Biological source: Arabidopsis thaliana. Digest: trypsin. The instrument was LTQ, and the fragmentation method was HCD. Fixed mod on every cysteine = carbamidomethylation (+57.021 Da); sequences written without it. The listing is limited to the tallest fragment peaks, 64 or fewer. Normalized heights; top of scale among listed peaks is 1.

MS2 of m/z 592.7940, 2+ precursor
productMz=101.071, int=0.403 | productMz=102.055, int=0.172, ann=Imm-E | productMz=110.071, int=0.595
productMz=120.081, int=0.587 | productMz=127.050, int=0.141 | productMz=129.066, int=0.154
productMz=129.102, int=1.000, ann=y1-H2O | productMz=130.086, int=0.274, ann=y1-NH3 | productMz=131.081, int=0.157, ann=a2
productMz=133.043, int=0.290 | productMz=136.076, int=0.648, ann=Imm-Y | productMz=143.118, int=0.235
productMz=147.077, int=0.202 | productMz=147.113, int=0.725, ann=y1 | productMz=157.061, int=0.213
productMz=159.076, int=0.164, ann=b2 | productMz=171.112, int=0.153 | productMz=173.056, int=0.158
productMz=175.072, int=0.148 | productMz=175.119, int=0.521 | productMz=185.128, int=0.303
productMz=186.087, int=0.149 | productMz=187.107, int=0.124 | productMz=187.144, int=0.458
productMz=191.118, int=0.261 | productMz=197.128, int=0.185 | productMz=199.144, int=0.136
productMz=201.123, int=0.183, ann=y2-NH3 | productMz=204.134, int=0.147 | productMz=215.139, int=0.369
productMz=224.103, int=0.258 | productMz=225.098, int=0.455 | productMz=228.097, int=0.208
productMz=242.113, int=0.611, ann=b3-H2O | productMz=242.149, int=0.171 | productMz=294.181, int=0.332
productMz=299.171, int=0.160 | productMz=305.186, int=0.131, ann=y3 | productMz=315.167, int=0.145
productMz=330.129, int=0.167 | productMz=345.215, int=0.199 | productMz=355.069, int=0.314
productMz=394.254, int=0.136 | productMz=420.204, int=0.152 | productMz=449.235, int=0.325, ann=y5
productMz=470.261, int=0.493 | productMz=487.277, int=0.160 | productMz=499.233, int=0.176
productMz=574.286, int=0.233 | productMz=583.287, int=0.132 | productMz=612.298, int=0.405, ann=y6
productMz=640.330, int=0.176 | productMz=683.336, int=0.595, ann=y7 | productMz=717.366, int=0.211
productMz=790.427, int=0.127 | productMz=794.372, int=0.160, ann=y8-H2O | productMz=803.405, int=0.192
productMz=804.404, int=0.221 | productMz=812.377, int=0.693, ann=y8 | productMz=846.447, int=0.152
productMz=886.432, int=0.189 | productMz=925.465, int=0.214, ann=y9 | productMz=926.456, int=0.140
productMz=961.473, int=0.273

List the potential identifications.
GTTLEAYGSSAK
P(correct): 0.99
Runners-up: -

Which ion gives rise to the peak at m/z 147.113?
Ion: y1. m/z: 147.113. Corresponds to the last residue (K), charge 1+.

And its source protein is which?
Uncharacterized protein At2g25800 (At2g25800, O82317), residues 936 to 947 (other genes whose proteins hold it: 1).